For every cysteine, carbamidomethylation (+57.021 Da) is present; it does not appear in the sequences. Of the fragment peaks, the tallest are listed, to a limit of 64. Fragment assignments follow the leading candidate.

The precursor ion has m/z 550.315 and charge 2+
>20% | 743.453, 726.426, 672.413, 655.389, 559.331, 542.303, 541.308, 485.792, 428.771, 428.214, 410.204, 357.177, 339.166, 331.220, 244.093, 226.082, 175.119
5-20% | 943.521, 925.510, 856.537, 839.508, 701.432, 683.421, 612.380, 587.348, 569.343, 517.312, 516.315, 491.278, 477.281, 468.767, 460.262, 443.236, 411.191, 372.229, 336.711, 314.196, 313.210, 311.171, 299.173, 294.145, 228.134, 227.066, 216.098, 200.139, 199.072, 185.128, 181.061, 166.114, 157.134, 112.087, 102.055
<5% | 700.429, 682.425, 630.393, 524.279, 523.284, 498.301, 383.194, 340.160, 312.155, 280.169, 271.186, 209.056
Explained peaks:
mz,ion
244.093,b2
175.119,y1
726.426,y6-NH3
542.303,y4-NH3
226.082,b2-H2O
331.220,y2
743.453,y6
485.792,y8^2
655.389,y5-NH3
357.177,b3
428.214,b4
339.166,b3-H2O
559.331,y4
428.771,y7^2
410.204,b4-H2O
672.413,y5
443.236,y3-NH3
102.055,a1
372.229,y6^2
925.510,b8
112.087,immonium R-NH3
839.508,y7-NH3
200.139,internal NI-CO
336.711,y5^2
314.196,y2-NH3
856.537,y7
228.134,internal NI
313.210,y2-H2O
460.262,y3
216.098,a2
411.191,b4-NH3
477.281,y8-NH3^2
227.066,b2-NH3
185.128,internal IA
157.134,internal IA-CO
299.173,internal NIA
523.284,b5-H2O
498.301,internal IVER
280.169,y4^2
Candidate: ENIAIVERR (confidence 0.99)
Modifications: none
Chemical formula: C46H82N16O15
Calculated monoisotopic mass: 1098.6146 Da
Bonds covered: 8 of 8
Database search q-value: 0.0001
Stretches of unproven order: none

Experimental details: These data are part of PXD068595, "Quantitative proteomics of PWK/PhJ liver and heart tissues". Organism(s): Mus musculus. Sample details: strain: PWK/PhJ; material: heart. The protein sample was treated with trypsin for digestion. Fragmentation was carried out by HCD, with Orbitrap Exploris 480 as the instrument.